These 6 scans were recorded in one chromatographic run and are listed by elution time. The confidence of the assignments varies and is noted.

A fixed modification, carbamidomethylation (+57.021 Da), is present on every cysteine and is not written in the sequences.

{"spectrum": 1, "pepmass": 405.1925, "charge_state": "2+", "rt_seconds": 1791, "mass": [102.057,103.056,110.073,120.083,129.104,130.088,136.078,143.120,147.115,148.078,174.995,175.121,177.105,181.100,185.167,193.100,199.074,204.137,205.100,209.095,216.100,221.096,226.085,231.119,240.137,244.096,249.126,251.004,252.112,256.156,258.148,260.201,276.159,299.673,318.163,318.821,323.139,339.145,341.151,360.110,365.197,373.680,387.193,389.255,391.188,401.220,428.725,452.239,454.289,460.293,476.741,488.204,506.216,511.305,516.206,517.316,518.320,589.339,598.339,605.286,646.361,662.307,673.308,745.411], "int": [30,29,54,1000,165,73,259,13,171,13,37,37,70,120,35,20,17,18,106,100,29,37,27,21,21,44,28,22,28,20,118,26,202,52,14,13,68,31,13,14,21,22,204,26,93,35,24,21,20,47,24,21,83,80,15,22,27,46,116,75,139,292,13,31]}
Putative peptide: FGVDEDK
Confidence: leaning
Next best: FGVDDEK, doubtful
The order of two neighbouring residues is in doubt.
Fragment annotation (best match): E immonium (102.06) | F immonium (120.08) | y1-H2O (129.10) | y1-NH3 (130.09) | y1 (147.12) | a2 (177.11) | b2 (205.10) | internal-DED (360.11) | y3 (391.19) | y4-H2O (488.20) | y4 (506.22) | y5 (605.29) | y6 (662.31)
Apparently also in the isolation window: YGEATLR/2 at m/z 405.22, with y1 (175.12) | b2 (221.10) | y3 (389.26) | y4 (460.29) | y5 (589.34) | y6 (646.36)

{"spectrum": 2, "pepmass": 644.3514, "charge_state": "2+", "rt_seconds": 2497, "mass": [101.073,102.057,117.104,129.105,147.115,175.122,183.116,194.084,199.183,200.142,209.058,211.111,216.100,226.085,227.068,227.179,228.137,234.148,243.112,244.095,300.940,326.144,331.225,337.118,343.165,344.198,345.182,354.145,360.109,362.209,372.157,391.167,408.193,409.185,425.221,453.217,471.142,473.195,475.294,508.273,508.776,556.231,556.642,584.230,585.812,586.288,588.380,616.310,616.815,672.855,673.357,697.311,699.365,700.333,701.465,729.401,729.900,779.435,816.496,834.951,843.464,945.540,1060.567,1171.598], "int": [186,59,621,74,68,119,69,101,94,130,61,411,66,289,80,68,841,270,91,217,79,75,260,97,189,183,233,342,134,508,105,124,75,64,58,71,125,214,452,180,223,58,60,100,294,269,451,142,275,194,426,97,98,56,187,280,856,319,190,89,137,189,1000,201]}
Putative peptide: VQDEDILIQSK
Confidence: confident
Elemental formula: C55H94N14O21
Calculated mass: 1286.6718 Da
Mass error: +12.8 ppm
Intensity explained: 51%
Protein's organism: Carnobacterium divergens
Fragment annotation: Q immonium (101.07) | E immonium (102.06) | y1-H2O (129.11) | y1 (147.12) | internal-IL-CO (199.18) | a2 (200.14) | b2-NH3 (211.11) | internal-QS (216.10) | internal-IL (227.18) | b2 (228.14) | y2 (234.15) | internal-QD (244.10) | b3 (343.17) | y3-H2O (344.20) | y3-NH3 (345.18) | internal-DED (360.11) | y3 (362.21) | internal-DEDI (473.20) | y4 (475.29) | y10-H2O^2 (585.81) | y5 (588.38) | y6 (701.47) | y7 (816.50) | y8 (945.54) | y9 (1060.57) | y10-NH3 (1171.60)

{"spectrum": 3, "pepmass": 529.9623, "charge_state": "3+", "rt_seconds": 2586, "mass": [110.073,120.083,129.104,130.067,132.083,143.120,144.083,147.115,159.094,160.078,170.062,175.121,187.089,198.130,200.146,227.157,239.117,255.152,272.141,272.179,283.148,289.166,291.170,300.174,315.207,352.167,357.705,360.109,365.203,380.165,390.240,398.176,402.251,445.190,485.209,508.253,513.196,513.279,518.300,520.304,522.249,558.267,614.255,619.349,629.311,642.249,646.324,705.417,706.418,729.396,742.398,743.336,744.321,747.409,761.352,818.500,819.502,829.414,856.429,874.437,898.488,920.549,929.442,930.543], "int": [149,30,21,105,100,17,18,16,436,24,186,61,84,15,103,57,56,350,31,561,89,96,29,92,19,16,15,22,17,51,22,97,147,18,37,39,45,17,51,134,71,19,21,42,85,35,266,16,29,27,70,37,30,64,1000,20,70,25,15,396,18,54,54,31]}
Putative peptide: SGYHIAIVGATGAVGSK
Confidence: fairly confident
Elemental formula: C70H114N20O22
Calculated mass: 1586.8417 Da
Mass error: +14.7 ppm
Intensity explained: 11%
Protein's organism: Carnobacterium divergens
Fragment annotation: H immonium (110.07) | y1-H2O (129.10) | y1 (147.12) | y3 (291.17) | y9-H2O^2 (365.20) | y4 (390.24) | b4 (445.19) | y6 (518.30) | y7 (619.35) | b6 (629.31) | y9-H2O (729.40) | b7 (742.40) | y9 (747.41) | b9 (898.49)
Apparently also in the isolation window: WLDDEINR/2 at m/z 530.76, with y1 (175.12) | y2 (289.17) | b2 (300.17) | y3 (402.25) | y5 (646.32) | y6 (761.35) | y7 (874.44)

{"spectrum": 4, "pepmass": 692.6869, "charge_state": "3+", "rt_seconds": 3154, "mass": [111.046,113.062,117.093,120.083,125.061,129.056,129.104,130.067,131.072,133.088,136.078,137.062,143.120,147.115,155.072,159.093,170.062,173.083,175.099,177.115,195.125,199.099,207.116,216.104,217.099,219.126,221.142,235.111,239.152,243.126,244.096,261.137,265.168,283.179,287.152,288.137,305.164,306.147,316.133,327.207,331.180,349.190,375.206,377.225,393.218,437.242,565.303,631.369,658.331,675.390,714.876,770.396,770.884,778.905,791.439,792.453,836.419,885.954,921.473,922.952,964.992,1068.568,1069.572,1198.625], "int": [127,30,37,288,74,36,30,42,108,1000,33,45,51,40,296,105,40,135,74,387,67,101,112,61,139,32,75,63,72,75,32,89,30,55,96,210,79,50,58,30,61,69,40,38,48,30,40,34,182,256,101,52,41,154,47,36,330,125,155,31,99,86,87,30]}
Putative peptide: FSAVDQLGEATTTYFNRR
Confidence: fairly confident
Elemental formula: C91H138N26O30
Calculated mass: 2075.0072 Da
Mass error: +15.2 ppm
Intensity explained: 32%
Protein's organism: Carnobacterium divergens
Fragment annotation: F immonium (120.08) | Y immonium (136.08) | a2 (207.12) | b2-H2O (217.10) | b2 (235.11) | b3-H2O (288.14) | b3 (306.15) | y9^2 (565.30) | y11^2 (658.33) | y12^2 (714.88) | y13-NH3^2 (770.40) | y13^2 (778.91) | y14^2 (836.42) | y15^2 (885.95) | y16^2 (921.47) | y17^2 (964.99)

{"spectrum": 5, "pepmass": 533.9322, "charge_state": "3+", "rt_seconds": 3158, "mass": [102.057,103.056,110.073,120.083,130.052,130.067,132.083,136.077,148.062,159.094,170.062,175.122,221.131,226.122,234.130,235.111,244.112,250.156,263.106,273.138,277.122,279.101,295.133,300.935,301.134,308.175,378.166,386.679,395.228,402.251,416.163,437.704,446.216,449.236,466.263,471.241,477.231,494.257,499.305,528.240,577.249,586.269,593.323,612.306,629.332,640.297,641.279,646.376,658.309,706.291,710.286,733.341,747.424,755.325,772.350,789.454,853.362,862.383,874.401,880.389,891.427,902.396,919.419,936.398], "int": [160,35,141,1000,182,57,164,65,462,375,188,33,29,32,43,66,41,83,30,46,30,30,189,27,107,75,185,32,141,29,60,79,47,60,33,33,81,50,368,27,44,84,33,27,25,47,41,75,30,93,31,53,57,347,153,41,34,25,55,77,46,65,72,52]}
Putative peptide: HYFEEFTFPQVR
Confidence: confident
Elemental formula: C77H102N18O20
Calculated mass: 1598.7518 Da
Mass error: +14.4 ppm
Intensity explained: 37%
Fragment annotation: E immonium (102.06) | H immonium (110.07) | F immonium (120.08) | Y immonium (136.08) | y1 (175.12) | y4^2 (250.16) | a2 (273.14) | b2 (301.13) | y3 (402.25) | y4 (499.31) | b4 (577.25) | y5 (646.38) | b5 (706.29) | y6 (747.42) | b6 (853.36) | b7-H2O (936.40)
Apparently also in the isolation window: WGLHYDFE/2 at m/z 533.74, with y1 (148.06) | b2 (244.11) | y2 (295.13) | b4 (494.26) | y5 (710.29) | b6 (772.35) | y7 (880.39) | b7 (919.42)

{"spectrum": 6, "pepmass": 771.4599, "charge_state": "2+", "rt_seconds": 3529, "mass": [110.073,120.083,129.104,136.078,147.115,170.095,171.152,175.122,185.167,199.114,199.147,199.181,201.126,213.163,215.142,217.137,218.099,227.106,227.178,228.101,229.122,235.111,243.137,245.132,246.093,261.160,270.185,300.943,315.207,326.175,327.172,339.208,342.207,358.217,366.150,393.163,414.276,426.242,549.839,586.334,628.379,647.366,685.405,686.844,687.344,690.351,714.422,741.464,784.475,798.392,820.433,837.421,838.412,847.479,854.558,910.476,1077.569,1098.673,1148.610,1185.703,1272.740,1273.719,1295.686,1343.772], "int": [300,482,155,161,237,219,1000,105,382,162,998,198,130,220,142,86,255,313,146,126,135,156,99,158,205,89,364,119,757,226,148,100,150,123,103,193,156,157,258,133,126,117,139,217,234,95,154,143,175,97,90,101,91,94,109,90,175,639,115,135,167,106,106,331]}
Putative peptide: VVASSPFLLDVVPAK
Confidence: confident
Elemental formula: C73H120N16O20
Calculated mass: 1540.8865 Da
Mass error: +12.2 ppm
Intensity explained: 55%
Fragment annotation: F immonium (120.08) | y1-H2O (129.10) | y1 (147.12) | a2 (171.15) | b2 (199.15) | y2-NH3 (201.13) | internal-PF-CO (217.14) | internal-LL (227.18) | internal-LD (229.12) | internal-PF (245.13) | b3 (270.19) | y3 (315.21) | b4-H2O (339.21) | internal-LLD (342.21) | internal-PFL (358.22) | y4 (414.28) | b5-H2O (426.24) | y10^2 (549.84) | internal-PFLLD (586.33) | y6 (628.38) | internal-PFLLDV (685.41) | y7 (741.46) | y10 (1098.67) | y11 (1185.70) | y12 (1272.74) | y13 (1343.77)

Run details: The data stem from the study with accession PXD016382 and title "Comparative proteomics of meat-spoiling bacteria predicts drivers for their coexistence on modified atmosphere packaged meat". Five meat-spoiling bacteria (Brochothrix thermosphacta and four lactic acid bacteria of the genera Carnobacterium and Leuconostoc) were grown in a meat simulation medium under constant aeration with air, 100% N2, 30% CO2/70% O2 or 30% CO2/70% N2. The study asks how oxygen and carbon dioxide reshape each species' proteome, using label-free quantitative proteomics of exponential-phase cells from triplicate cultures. Sample details: material: bacterial cells; medium: meat simulation medium; time: exponential growth phase. Cleaved with trypsin. Acquisition details: instrument Q Exactive HF-X, fragmentation HCD.